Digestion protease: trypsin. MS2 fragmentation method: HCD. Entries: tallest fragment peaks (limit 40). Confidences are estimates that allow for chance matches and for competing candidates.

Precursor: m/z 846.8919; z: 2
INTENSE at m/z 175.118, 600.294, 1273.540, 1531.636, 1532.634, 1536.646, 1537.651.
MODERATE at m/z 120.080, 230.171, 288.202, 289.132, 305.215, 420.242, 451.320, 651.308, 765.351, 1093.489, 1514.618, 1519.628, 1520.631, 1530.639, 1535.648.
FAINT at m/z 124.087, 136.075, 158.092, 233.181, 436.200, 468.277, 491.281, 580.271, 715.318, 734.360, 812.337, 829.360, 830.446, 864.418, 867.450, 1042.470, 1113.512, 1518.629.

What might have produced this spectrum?
* (+304.21)-DC(+57.02)ANVNDFFMR, probability 99%

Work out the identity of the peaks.
y1 175.12
y4 600.29
y5 715.32
y6 829.36
y8 1042.47
y9 1113.51
y10 1273.54
b1 420.24
b2 580.27
b3 651.31
b4 765.35
b5 864.42
b7 1093.49
y1-NH3 158.09
y2-NH3 289.13
y3-NH3 436.20
y6-NH3 812.34
Imm-F 120.08
cleaved tag 305.22

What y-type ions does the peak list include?
y1, y4, y5, y6, y8, y9 and y10.

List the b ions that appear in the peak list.
b1, b2, b3, b4, b5 and b7.

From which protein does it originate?
Serine/threonine-protein kinase RIO1 (RIOK1, Q9BRS2), residues 360 to 370.